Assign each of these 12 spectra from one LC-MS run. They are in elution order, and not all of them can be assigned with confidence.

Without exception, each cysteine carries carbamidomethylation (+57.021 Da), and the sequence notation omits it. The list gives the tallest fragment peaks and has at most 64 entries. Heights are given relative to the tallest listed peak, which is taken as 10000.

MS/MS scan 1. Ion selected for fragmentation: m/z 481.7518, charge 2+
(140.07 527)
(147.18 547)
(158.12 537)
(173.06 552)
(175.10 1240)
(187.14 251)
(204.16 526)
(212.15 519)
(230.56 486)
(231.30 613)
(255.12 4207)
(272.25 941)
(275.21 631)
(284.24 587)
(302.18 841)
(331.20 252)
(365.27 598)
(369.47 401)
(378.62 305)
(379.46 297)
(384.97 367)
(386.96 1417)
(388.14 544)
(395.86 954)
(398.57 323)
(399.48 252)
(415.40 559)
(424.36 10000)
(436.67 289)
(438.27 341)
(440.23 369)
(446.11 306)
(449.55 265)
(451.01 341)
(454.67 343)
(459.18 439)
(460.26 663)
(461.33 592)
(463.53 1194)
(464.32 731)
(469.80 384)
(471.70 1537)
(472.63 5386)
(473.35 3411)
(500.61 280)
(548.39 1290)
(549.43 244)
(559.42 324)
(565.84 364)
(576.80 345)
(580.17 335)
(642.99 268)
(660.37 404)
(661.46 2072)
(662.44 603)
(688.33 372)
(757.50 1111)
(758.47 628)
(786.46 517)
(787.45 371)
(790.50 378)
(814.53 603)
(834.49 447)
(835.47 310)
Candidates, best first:
1. N[Deamidated]GELCLKK | 0.99
PTMs: deamidation on N1
Calculated mass: 961.4903 Da
Protein: Large ribosomal subunit protein mL43 (Tb04.3I12.430, Q583E5)
Residues: 4-11
Stretches of unproven order: C5-L6
Peak annotations:
424.36 → y7^2
472.63 → prec-H2O^2
661.46 → y5
386.96 → y6-H2O^2
548.39 → y4
395.86 → y6^2
302.18 → b3
275.21 → y2
662.44 → y5 iso1
284.24 → b3-H2O
173.06 → b2
147.18 → y1
660.37 → a6
790.50 → y6
688.33 → b6
549.43 → y4 iso1

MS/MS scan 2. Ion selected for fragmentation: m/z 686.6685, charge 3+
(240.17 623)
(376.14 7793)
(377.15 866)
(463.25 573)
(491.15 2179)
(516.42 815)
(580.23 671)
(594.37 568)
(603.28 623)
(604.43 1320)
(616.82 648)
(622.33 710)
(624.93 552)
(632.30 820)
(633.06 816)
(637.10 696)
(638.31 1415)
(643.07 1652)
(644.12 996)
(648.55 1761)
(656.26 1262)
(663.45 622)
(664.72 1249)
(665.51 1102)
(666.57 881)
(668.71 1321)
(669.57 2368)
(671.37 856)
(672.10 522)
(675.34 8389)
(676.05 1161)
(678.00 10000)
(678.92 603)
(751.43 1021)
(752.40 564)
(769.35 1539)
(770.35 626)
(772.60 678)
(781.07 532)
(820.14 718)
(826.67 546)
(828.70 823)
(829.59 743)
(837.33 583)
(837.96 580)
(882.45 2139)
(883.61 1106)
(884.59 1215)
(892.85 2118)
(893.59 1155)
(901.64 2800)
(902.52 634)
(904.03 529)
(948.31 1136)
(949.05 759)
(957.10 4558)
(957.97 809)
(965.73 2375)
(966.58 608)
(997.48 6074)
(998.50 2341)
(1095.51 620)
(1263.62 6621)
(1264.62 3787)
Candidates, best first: none found

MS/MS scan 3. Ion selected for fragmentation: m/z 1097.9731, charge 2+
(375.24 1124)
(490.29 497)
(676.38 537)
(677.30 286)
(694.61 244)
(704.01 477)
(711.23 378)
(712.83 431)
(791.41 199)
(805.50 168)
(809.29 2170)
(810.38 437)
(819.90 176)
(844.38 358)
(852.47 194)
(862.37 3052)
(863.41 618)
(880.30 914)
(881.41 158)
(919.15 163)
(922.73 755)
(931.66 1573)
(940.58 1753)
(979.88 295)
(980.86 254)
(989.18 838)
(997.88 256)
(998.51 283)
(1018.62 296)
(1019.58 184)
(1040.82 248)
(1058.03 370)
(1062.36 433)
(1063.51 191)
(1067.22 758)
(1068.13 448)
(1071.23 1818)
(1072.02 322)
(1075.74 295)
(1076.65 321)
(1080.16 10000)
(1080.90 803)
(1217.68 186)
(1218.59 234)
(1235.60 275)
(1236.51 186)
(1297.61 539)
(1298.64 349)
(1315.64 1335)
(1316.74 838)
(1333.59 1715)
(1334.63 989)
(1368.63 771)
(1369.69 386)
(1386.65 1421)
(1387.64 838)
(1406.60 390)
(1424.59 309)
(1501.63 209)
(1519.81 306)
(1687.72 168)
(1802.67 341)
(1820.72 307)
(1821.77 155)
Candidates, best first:
1. AEDLQVDAPLQDGEGEDTVR and a calcium ion in place of two protons (+37.947 Da), position not fixed by the fragments | 0.90
Protein: Uncharacterized protein (Tb06.26G9.1150, Q586Y7)
Residues: 420-439
Peak annotations:
862.37 → y8
809.29 → b7
940.58 → y17^2
1333.59 → b12
931.66 → y17-H2O^2
1386.65 → y13
1315.64 → y12
375.24 → y3
1334.63 → b12 iso1
880.30 → b8
989.18 → y18-H2O^2
1316.74 → y12 iso1
1387.64 → y13 iso1
1368.63 → y13-H2O
1297.61 → y12-H2O
676.38 → y6
490.29 → y4
810.38 → b7 iso1
844.38 → y8-H2O
1802.67 → b17-H2O
1820.72 → b17
1519.81 → b14
677.30 → y6 iso1
997.88 → y18^2
1501.63 → b14-H2O
1687.72 → b16-H2O
881.41 → b8 iso1
1821.77 → b17 iso1

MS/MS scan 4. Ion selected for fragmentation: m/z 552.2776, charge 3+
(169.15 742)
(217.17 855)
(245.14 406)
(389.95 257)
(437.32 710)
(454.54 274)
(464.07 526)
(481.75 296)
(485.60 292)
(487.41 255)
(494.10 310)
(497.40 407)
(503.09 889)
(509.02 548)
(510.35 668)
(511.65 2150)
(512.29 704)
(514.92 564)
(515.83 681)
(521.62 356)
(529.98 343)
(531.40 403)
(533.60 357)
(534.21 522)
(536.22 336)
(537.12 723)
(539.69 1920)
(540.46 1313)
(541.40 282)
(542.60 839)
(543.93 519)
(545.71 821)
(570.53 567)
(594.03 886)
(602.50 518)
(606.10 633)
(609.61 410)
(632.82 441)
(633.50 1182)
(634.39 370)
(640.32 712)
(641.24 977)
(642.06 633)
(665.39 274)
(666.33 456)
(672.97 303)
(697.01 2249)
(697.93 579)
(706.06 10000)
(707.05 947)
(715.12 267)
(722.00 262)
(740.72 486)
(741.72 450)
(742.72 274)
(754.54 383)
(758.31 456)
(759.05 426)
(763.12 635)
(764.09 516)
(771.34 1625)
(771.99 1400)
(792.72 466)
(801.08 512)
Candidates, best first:
1. LMEAAIQQDPVYVR, carrying a sodium ion in place of a proton (+21.982 Da) at an undetermined site | 0.90
Protein: NUDIX hydrolase, conserved (Tb11.01.7290, Q381M2)
Residues: 186-199
Peak annotations:
706.06 → y12^2
697.01 → y12-H2O^2
511.65 → b9^2
771.34 → y13^2
633.50 → y5
641.24 → y11^2
503.09 → b9-H2O^2
217.17 → a2
437.32 → y3
245.14 → b2
634.39 → y5 iso1

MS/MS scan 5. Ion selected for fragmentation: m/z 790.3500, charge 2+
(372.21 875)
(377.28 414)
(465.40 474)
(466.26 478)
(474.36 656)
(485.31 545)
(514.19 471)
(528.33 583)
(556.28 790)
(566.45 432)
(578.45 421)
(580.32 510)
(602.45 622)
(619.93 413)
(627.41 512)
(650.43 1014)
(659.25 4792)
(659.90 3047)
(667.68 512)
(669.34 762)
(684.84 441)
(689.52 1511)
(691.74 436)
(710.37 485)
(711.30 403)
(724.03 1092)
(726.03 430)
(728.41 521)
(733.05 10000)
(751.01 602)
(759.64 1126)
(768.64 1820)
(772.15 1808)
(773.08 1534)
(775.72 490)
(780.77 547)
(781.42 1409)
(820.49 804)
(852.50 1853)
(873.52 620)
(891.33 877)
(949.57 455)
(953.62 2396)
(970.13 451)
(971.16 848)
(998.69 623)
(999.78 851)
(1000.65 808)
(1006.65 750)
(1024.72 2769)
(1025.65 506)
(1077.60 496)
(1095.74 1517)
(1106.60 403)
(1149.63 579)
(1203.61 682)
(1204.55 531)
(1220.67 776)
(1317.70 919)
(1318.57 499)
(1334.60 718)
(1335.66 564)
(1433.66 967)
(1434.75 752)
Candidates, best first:
1. DFPATVEEYEMVK with a sodium ion in place of a proton (+21.982 Da) (unlocalised) | 0.90
Protein: Large ribosomal subunit protein uL15/eL18 domain-containing protein (Tb05.6E7.1030, Q57U68)
Residues: 328-340
Peak annotations:
733.05 → y12^2
659.25 → y11^2
781.42 → prec-H2O^2
724.03 → y12-H2O^2
650.43 → y11-H2O^2
1433.66 → b12
1317.70 → y11
820.49 → y6
1220.67 → y10
1434.75 → b12 iso1
1334.60 → b11
528.33 → y4
1149.63 → y9
1335.66 → b11 iso1
1318.57 → y11 iso1
514.19 → b5-H2O
949.57 → y7
377.28 → y3

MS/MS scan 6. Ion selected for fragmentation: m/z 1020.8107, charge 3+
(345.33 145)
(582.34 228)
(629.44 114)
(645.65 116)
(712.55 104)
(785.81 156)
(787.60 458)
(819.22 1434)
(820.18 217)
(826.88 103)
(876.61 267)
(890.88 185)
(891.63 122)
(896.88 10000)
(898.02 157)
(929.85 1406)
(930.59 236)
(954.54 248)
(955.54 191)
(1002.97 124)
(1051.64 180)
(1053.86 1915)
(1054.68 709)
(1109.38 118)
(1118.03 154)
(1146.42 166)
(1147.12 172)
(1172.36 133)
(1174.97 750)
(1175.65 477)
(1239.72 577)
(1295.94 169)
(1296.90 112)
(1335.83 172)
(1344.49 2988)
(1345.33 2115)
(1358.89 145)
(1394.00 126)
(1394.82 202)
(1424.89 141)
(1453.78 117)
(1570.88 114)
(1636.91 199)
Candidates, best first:
1. SWVPLEGGQPEQ[Deamidated]DPSYCDDRIVADVAR | 0.65
2. SWVPLEGGQ[Deamidated]PEQDPSYCDDRIVADVAR | 0.20
Peak annotations for the leading candidate:
896.88 → y24^3
1344.49 → y24^2
1053.86 → y18^2
819.22 → y14^2
929.85 → y25^3
1174.97 → y21^2
1239.72 → y22^2
876.61 → y15^2
954.54 → b9
1636.91 → y14
955.54 → b9 iso1

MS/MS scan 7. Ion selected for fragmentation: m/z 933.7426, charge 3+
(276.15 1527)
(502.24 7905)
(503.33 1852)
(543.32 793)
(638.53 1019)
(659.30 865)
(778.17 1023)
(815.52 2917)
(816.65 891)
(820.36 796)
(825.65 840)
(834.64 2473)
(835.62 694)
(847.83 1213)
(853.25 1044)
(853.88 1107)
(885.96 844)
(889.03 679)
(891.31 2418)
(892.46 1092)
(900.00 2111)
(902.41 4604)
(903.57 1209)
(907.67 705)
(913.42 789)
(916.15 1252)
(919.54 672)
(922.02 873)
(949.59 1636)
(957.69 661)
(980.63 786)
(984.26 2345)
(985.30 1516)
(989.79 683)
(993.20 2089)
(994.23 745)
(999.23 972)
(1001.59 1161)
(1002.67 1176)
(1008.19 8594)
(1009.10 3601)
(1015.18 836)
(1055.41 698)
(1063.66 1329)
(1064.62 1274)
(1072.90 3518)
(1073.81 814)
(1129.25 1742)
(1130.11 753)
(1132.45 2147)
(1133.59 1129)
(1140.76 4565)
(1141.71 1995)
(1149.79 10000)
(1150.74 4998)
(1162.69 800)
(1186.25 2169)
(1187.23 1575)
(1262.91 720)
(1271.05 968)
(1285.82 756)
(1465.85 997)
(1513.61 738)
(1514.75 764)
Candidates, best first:
1. ELWNLEPDSPDGYIMVSPTDPETR plus a calcium ion in place of two protons (+37.947 Da), site not determined | 0.40
Peak annotations:
1149.79 → b20^2
1008.19 → y18^2
502.24 → y4
902.41 → y8
1140.76 → b20-H2O^2
1072.90 → y19^2
815.52 → y7
834.64 → b14^2
1186.25 → y21^2
1132.45 → y10
900.00 → b15^2
993.20 → b17^2
503.33 → y4 iso1
1129.25 → y20^2
949.59 → b16^2
276.15 → y2
1063.66 → y19-H2O^2
903.57 → y8 iso1
1001.59 → y9
1133.59 → y10 iso1
778.17 → b13^2
816.65 → y7 iso1
543.32 → b4

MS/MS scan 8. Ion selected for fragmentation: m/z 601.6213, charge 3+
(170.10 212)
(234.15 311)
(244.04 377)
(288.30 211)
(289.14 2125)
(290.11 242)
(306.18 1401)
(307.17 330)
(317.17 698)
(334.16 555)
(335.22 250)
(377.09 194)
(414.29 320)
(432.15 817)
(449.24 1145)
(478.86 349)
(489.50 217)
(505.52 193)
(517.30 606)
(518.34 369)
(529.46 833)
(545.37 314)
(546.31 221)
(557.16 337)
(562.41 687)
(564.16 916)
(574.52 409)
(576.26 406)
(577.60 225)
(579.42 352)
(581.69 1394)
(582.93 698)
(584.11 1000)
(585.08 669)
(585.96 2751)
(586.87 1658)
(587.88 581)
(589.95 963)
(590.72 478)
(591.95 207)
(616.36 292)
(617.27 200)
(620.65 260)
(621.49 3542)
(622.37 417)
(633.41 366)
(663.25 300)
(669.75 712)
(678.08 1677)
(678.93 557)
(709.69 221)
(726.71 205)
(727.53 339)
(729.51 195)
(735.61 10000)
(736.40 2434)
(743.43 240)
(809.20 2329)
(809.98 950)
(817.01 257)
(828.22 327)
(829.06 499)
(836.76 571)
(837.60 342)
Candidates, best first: unassigned

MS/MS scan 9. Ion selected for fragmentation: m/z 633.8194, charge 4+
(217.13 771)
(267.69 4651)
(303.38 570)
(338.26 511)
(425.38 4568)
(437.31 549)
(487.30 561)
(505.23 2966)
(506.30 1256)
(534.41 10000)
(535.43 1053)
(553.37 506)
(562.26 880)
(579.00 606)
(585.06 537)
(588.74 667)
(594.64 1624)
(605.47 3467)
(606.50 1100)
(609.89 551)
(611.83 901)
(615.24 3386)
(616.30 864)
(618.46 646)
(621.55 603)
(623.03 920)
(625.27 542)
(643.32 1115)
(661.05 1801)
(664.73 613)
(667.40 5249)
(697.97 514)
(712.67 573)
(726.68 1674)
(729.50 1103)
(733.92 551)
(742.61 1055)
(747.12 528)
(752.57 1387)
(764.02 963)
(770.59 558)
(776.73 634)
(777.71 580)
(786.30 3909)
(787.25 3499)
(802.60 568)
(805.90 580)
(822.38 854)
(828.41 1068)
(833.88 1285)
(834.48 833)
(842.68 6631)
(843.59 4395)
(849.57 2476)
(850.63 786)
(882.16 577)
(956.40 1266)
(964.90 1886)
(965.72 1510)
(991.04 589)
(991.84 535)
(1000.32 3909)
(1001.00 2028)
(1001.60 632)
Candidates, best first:
1. ENIWKEPQQTFFLPFAPYVR and a sodium ion in place of a proton (+21.982 Da), position not fixed by the fragments | 0.90
Protein: Uncharacterized protein (Tb10.26.0585, Q389K3)
Residues: 90-109
Peak annotations:
534.41 → y4
842.68 → b13^2
267.69 → y4^2
425.38 → y7^2
786.30 → b12^2
1000.32 → b16^2
605.47 → y5
849.57 → y7
964.90 → b15^2
752.57 → y6
606.50 → y5 iso1
535.43 → y4 iso1
764.02 → y18^3
822.38 → b6
850.63 → y7 iso1
712.67 → b11^2
303.38 → y5^2
437.31 → y3

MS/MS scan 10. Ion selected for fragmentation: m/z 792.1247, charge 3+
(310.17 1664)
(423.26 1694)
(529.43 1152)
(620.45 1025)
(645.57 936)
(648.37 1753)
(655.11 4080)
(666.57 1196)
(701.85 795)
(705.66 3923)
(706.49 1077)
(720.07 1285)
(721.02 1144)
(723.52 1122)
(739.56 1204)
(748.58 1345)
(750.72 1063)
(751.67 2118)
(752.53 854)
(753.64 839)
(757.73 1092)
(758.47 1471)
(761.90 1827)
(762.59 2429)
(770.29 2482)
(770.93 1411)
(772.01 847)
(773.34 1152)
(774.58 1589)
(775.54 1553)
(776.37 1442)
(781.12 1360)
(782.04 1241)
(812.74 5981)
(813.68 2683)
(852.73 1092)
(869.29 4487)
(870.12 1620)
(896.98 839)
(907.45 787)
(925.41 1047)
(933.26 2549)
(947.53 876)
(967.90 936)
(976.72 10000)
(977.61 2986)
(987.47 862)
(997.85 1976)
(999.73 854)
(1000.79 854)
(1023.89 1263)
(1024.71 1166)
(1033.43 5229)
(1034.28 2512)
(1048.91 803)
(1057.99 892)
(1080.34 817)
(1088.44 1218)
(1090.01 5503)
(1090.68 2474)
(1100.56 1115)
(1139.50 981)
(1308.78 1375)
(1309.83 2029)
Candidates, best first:
1. PVLLSQLTLTPLVDHVISLCR | 0.99
PTMs: only the fixed ones
Calculated mass: 2373.3454 Da
Protein: Uncharacterized protein (Tb08.28A12.190, Q57WL3)
Residues: 559-579
Stretches of unproven order: P11-V16, I17-C20
Peak annotations:
976.72 → y17^2
812.74 → y14^2
1090.01 → y19^2
1033.43 → y18^2
869.29 → y15^2
655.11 → y11^2
705.66 → y12^2
933.26 → y16^2
761.90 → y13^2
648.37 → y5
423.26 → b4
310.17 → b3
1308.78 → y11
1100.56 → b20^2
620.45 → b6-H2O
1139.50 → y20^2
947.53 → b9-H2O

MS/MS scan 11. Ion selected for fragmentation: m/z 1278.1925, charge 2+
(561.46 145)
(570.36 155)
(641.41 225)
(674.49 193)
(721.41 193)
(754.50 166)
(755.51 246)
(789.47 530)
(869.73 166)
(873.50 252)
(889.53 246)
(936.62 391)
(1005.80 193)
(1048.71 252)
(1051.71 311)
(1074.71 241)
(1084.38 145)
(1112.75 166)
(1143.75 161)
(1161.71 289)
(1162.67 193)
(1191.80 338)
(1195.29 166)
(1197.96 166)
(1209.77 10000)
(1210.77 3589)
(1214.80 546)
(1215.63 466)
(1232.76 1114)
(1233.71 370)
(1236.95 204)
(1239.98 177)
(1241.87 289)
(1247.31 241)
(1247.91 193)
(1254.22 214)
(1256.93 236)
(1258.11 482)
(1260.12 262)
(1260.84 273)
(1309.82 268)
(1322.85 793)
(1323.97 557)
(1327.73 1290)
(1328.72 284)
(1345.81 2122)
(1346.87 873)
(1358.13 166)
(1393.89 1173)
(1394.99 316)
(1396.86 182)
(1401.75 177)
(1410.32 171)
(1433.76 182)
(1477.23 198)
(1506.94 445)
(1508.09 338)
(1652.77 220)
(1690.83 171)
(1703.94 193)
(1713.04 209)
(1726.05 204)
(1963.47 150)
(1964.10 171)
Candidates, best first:
1. SYLDLPETEIALPPLIDVSIAER selected as M+1 | 0.90
PTMs: none
Calculated mass: 2553.3578 Da
Protein: Uncharacterized protein (TB927.1.4160, Q4GYG2)
Residues: 76-98
Stretches of unproven order: S1-E9, P14-I16, V18-R23
Peak annotations:
1209.77 → y11
1210.77 → y11 iso1
1345.81 → b12
1327.73 → b12-H2O
1393.89 → y13
1232.76 → b11
1346.87 → b12 iso1
1322.85 → y12
1323.97 → y12 iso1
1214.80 → b11-H2O
789.47 → y7
1215.63 → b11-H2O iso1
1506.94 → y14
1233.71 → b11 iso1
1191.80 → y11-H2O
1508.09 → y14 iso1
1394.99 → y13 iso1
1161.71 → b10
1328.72 → b12-H2O iso1
1048.71 → b9
674.49 → y6
1162.67 → b10 iso1
1112.75 → y10

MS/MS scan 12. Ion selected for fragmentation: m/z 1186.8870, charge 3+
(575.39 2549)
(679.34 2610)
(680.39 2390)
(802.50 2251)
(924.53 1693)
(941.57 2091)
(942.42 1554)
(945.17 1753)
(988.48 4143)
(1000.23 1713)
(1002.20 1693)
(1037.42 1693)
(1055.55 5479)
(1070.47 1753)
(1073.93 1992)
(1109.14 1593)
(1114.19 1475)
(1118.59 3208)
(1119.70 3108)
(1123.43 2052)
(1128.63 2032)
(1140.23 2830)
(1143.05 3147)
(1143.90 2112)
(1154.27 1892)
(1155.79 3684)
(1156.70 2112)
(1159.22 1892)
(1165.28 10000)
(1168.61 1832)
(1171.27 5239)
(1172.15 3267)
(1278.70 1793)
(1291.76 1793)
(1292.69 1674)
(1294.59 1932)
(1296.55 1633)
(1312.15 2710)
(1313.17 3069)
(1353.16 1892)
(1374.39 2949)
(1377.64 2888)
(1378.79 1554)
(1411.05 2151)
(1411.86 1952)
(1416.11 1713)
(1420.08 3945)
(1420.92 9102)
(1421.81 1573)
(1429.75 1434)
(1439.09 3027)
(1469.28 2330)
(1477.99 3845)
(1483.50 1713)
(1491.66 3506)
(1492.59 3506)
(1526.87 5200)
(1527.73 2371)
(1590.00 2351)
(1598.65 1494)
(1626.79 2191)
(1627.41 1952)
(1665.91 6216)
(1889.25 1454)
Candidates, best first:
1. KVYDVLSENDDMFIWLCHTAMSVLNPGDMR selected as M+2 | 0.90
PTMs: only the fixed ones
Calculated mass: 3555.6295 Da
Protein: Uncharacterized protein (Tb10.70.4220, Q38BS2)
Residues: 108-137
Stretches of unproven order: K1-L6, S7-E8, N9-D11, M12-H18, T19-M21, S22-V23, L24-N25, P26-M29
Peak annotations:
988.48 → y9
1420.08 → y24^2
1491.66 → b25^2
1140.23 → y19^2
1312.15 → y22^2
575.39 → y5
802.50 → y7
1128.63 → b29^3
1278.70 → b11
1291.76 → y12
1292.69 → y12 iso1

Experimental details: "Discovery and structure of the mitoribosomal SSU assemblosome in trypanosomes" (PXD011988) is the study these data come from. Source species: Trypanosoma brucei brucei TREU927. Sample details: strain: TREU927; material: affinity-purified mitoribosomal small subunit assembly intermediate. The peptides come from proteins digested with trypsin. Spectra from LTQ Orbitrap Elite. Fragment masses are of low resolution, good to about 0.5 m/z.